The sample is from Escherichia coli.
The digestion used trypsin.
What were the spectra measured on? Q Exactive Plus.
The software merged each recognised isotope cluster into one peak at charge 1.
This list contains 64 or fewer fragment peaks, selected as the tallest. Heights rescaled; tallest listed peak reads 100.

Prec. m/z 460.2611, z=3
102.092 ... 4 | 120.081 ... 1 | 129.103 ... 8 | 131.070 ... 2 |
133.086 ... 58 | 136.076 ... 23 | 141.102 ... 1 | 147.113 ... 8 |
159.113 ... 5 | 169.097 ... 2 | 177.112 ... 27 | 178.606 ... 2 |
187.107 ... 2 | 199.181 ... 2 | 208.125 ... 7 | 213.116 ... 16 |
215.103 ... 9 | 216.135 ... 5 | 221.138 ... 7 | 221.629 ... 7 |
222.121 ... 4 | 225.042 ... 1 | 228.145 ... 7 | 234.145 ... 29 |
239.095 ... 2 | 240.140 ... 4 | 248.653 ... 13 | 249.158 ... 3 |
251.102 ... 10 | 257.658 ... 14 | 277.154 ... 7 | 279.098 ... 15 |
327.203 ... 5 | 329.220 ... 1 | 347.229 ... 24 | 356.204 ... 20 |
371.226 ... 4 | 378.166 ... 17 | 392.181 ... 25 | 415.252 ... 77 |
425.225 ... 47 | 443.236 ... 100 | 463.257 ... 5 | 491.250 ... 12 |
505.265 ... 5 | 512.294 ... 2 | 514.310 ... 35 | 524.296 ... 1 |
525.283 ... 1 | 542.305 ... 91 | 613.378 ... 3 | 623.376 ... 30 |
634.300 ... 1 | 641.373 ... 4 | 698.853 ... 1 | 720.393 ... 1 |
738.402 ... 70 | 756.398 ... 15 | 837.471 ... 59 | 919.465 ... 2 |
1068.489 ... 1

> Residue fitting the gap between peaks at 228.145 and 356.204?
The interval measures 128.059 and matches glutamine (Q), residue mass 128.059.

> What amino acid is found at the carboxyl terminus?
K (lysine).

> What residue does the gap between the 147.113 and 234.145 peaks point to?
The gap amounts to 87.032; the matching residue is serine (S) at residue mass 87.032.

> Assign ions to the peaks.
y1 +K 147.113, y2 +S 234.145, y3 +I 347.229, y5 +YL 623.376, y6 +D 738.402, y7 +V 837.471, y9++ +SV 512.294, b2 +RA 228.145, b3 +Q 356.204, b3++ 178.606, b4 +S 443.236, b4++ 222.121, b5 +V 542.305, b6 +V 641.373, b7 +D 756.398, b8 +Y 919.465, y1-H2O 129.103, y2-H2O 216.135, y3-H2O 329.220, y6-H2O 720.393, b4-H2O 425.225, b4-H2O++ 213.116, b5-H2O 524.296, b5-NH3 525.283, a5 514.310, a6 613.378, SV-CO internal 159.113, SV-H2O internal 169.097, SV internal 187.107, VD internal 215.103, YL-CO internal 249.158, DY-CO internal 251.102, YL internal 277.154, DY internal 279.098, VDY internal 378.166, DYL internal 392.181, VDYL internal 491.250, DYLI internal 505.265, imm. Y 136.076

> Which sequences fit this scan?
RAQSVVDYLISK
Confidence: 99%